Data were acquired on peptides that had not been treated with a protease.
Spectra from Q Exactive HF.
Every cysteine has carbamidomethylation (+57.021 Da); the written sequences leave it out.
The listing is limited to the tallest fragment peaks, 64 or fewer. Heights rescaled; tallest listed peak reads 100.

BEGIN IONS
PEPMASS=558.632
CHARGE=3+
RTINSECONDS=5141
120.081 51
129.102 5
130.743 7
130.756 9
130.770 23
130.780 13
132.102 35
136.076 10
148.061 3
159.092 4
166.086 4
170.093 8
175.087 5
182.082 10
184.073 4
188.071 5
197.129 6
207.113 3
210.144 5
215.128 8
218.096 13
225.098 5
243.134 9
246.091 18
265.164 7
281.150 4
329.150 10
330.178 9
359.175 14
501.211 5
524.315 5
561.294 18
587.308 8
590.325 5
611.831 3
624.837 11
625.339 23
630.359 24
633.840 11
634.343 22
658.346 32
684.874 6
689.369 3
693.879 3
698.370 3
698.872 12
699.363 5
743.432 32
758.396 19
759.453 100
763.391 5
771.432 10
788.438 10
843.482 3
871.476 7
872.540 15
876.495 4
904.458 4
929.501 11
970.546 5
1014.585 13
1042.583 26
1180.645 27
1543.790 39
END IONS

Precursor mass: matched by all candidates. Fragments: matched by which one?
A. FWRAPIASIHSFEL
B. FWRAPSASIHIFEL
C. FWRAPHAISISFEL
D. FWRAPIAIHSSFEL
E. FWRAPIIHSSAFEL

A

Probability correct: 99%
Peak assignments:
120.081,imm(F)
132.102,y1
159.092,imm(W)
243.134,y2-H2O
281.150,b4(2+)
501.211,int. HSFE
561.294,b4
590.325,b10(2+)
624.837,b11-H2O(2+)
633.840,b11(2+)
658.346,b5
698.370,b12-H2O(2+)
743.432,a6
771.432,b6
929.501,b8
1014.585,a9
1042.583,b9